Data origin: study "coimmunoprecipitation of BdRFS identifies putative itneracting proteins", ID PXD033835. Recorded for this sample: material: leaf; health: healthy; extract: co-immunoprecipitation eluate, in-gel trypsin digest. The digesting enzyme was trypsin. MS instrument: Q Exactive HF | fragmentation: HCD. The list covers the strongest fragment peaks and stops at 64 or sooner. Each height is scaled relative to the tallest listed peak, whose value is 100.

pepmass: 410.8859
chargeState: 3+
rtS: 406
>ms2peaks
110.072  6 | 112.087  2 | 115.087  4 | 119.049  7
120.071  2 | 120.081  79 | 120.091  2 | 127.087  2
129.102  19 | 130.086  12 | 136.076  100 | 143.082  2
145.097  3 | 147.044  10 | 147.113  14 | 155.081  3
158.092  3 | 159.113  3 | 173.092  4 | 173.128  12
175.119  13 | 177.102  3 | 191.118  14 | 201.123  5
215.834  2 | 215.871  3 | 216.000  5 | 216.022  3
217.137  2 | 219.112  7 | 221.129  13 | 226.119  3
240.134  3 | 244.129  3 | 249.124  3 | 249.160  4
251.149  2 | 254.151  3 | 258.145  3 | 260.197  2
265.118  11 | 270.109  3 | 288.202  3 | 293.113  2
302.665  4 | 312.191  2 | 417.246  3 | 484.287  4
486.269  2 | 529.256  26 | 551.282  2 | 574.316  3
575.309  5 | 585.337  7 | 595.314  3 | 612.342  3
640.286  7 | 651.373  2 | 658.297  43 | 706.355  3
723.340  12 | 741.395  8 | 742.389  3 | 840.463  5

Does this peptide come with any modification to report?
The answer is no.

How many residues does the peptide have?
Peptide length = 11 residues.

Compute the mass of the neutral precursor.
1229.636 Da, from (m/z − 1.00728) × 3.

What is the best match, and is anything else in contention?
FAATVEQSHLK
Certainty: very likely, 90%
Runners-up: n/a

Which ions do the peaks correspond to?
immonium F at 120.081, y1-H2O at 129.102, y1 at 147.113, a2 at 191.118, y1-NH3 at 130.086, y6 at 741.395, b2 at 219.112, immonium H at 110.072, y7 at 840.463, y4 at 484.287, AAT-H2O internal at 226.119, y5 at 612.342, AAT internal at 244.129, y5-NH3 at 595.314, y2 at 260.197